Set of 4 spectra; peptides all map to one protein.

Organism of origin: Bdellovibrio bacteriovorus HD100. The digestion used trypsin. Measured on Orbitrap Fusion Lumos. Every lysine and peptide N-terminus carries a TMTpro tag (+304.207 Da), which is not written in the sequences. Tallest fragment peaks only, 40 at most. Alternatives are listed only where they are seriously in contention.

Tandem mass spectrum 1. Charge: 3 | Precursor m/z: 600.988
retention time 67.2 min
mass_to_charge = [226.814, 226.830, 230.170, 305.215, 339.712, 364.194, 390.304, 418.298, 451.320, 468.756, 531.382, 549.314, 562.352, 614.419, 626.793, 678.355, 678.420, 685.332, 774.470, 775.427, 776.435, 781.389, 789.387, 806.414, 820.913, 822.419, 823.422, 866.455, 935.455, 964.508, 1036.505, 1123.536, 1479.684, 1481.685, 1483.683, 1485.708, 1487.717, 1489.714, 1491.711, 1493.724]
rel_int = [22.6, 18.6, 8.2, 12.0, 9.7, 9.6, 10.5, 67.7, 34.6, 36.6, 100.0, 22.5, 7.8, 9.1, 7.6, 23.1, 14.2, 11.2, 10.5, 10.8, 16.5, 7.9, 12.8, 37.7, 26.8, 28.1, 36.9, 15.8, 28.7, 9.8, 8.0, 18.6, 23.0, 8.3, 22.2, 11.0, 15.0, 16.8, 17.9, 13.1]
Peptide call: LIM[Oxidation]STEQENFIR
Confidence in the match: confident
Other contenders: none in contention
Peak annotations: 531.38 b2 | 418.30 b1 | 806.41 y6 | 935.46 y7 | 678.36 y5 | 549.31 y4 | 1123.54 y9 | 678.42 b3 | 789.39 y6-NH3 | 305.22 intact tag | 390.30 a1 | 614.42 b3-CH4SO | 1036.51 y8

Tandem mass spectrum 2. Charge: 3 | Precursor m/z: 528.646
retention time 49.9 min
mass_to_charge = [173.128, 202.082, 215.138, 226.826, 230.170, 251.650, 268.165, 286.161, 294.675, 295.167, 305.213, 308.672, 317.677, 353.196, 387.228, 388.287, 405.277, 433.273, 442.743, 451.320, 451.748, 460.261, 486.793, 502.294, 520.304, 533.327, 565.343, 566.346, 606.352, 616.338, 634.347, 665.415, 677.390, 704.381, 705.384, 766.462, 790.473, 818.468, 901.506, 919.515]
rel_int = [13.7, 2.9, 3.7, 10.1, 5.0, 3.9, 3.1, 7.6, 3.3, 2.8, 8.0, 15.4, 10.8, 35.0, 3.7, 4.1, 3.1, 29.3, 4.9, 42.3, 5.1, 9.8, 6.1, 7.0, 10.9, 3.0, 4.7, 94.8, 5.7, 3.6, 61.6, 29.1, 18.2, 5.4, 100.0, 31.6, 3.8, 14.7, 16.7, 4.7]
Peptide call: QSNALTVDK
Confidence in the match: confident
Other contenders: none in contention
Peak annotations: 705.38 b4 | 566.35 y2 | 634.35 b3 | 451.32 y1 | 766.46 y4 | 433.27 b1 | 665.42 y3 | 677.39 a4 | 901.51 b6-H2O | 818.47 b5 | 520.30 b2 | 305.21 intact tag | 502.29 b2-H2O | 606.35 a3 | 919.52 b6 | 790.47 a5 | 215.14 int. LT | 616.34 b3-H2O | 405.28 a1 | 202.08 int. SN

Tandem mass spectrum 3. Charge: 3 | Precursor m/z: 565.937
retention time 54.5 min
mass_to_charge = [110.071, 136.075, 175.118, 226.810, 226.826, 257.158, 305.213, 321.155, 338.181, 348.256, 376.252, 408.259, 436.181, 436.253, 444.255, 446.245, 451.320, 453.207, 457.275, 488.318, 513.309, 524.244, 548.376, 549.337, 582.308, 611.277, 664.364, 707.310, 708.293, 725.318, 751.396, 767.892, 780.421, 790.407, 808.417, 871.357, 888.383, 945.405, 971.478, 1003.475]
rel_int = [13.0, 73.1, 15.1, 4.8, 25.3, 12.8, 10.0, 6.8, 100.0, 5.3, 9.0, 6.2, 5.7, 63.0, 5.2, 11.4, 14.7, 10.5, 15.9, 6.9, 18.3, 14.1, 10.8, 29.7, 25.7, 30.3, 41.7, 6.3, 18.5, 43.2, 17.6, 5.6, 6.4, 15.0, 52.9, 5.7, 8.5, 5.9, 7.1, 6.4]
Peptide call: MLDSGYNSADYR
Confidence in the match: confident
Other contenders: none in contention
Peak annotations: 338.18 y2 | 136.08 imm Y | 436.25 b1 | 808.42 b5 | 725.32 y6 | 664.36 b3 | 611.28 y5 | 549.34 b2 | 708.29 y6-NH3 | 751.40 b4 | 175.12 y1 | 790.41 b5-H2O | 524.24 y4 | 453.21 y3 | 305.21 intact tag | 888.38 y7 | 971.48 b6 | 321.16 y2-NH3 | 780.42 a5 | 707.31 y6-H2O | 408.26 a1 | 945.41 y8 | 436.18 y3-NH3 | 871.36 y7-NH3

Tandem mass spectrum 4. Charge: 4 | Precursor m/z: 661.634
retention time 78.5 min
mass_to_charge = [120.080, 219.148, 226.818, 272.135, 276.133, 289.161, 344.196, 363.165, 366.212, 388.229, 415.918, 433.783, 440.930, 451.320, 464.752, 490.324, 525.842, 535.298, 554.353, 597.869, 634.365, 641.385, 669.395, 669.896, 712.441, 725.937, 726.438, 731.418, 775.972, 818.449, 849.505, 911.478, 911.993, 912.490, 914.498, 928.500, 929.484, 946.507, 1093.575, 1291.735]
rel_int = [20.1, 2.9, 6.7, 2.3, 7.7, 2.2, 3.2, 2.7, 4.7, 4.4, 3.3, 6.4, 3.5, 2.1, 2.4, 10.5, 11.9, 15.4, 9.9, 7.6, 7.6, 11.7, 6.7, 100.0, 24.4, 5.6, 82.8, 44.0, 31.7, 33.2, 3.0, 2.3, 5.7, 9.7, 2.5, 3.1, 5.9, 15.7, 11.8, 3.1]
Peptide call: KELAGSSGLVFQSPVFVNR
Confidence in the match: confident
Other contenders: none in contention
Peak annotations: 669.90 b8++ | 726.44 b9++ | 731.42 y6 | 818.45 y7 | 775.97 b10++ | 120.08 imm F | 946.51 y8 | 535.30 y4 | 525.84 b4++ | 1093.58 y9 | 641.39 b7++ | 490.32 b3++ | 554.35 b5++ | 276.13 int. FQ | 597.87 b6++ | 634.37 y5 | 433.78 b2++ | 929.48 y8-NH3 | 366.21 y6++ | 388.23 y3 | 344.20 int. PVF | 928.50 y8-H2O | 849.51 b11++ | 363.17 int. FQS | 464.75 y8-H2O++ | 272.14 y2-NH3 | 289.16 y2

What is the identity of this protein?
Uncharacterized protein (Bd2212, Q6ML11).

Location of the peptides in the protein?
LIMSTEQENFIR (96-107), KELAGSSGLVFQSPVFVNR (264-282), MLDSGYNSADYR (403-414), QSNALTVDK (426-434).

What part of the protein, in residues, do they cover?
The peptides cover 52 of the 995 residues, i.e. 5%.